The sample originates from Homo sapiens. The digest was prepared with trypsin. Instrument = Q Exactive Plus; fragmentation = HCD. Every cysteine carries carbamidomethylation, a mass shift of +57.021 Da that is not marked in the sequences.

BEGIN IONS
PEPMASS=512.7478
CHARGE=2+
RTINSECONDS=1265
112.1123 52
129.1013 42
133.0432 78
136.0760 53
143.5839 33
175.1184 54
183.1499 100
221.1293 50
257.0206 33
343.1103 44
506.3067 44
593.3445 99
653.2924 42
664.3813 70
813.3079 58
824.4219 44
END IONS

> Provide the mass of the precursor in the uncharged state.
In daltons, 1023.481, from (m/z − 1.00728) × 2.

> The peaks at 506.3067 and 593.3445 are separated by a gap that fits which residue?
Gap: 87.0378 | Match: serine (S) | Residue mass: 87.0320

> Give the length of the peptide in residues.
Peptide length = 9 residues.

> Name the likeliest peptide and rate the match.
EACASFLAR (0.99)

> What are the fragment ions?
y1+: 175.1184
y4+: 506.3067
y5+: 593.3445
y6+: 664.3813
y7+: 824.4219
b3-H2O+: 343.1103
imm(C(cam)): 133.0432

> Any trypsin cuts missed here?
None.